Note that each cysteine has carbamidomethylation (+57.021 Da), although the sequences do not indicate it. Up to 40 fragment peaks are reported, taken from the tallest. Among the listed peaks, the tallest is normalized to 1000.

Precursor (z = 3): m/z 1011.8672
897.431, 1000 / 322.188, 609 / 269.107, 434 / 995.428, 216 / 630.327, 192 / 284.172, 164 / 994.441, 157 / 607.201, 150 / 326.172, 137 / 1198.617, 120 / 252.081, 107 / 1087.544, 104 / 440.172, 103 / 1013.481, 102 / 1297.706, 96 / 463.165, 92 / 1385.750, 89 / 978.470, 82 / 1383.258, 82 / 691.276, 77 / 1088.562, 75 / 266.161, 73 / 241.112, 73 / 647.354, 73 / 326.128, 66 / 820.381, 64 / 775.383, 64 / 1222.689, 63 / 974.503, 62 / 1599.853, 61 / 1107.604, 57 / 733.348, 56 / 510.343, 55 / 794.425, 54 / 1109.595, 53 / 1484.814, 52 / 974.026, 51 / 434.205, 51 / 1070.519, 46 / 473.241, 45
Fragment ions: 241.112 a2 | 266.161 y2-H2O | 269.107 b2 | 284.172 y2 | 326.128 b3 | 440.172 b5 | 510.343 y4 | 733.348 b8 | 775.383 b16++ | 820.381 b9 | 974.026 y16++ | 1087.544 b12 | 1107.604 y19++ | 1109.595 y9 | 1222.689 y10 | 1297.706 y23++ | 1385.750 y11 | 1484.814 y12 | 1599.853 y13
Possible sequences:
1. MHGGGPPVSPGLPLHDVYLQENLDLLHK	strong
Mods: none
Elemental formula: C137H213N37O39S
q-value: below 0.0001
Precursor neutral mass: 3032.580 Da
Stretches of unproven order: M1-H2, P6-V8, P10-L12, P13-H15, Q20-D24, H27-K28

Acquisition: Biological source: Bombyx mori. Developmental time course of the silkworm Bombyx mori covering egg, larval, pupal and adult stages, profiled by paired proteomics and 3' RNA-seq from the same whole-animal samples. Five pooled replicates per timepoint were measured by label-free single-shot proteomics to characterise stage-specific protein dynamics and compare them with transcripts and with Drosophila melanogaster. Sample details: material: whole animal; time: pupa, day 3 post-pupation; stage: pupa. The digesting enzyme was trypsin. Acquisition details: instrument Orbitrap Exploris 480, fragmentation HCD.